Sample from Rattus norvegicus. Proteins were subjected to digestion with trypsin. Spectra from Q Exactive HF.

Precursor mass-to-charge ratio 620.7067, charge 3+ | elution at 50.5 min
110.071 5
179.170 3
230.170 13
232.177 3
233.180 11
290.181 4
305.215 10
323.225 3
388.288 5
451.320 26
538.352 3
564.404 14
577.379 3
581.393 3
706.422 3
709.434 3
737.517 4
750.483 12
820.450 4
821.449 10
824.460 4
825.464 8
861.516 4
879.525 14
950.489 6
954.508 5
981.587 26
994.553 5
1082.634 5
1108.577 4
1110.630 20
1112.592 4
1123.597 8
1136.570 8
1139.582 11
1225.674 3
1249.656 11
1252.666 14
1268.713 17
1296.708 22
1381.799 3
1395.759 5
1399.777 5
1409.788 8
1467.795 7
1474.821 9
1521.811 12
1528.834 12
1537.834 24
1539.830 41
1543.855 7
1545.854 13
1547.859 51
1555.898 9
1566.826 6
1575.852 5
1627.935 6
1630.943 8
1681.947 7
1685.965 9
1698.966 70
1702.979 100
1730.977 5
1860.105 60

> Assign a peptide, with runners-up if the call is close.
[+304.2071]-K[+304.2071]EDEWIK[+304.2071]
Confidence: very strong

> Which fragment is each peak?
305.22 is intact tag, 451.32 is y(1), 564.40 is y(2), 737.52 is b(1), 750.48 is y(3), 861.52 is y(4)-H2O, 879.53 is y(4), 981.59 is b(3), 994.55 is y(5), 1082.63 is a(4), 1110.63 is b(4), 1123.60 is y(6), 1268.71 is a(5), 1296.71 is b(5), 1381.80 is a(6), 1409.79 is b(6), 1860.11 is parent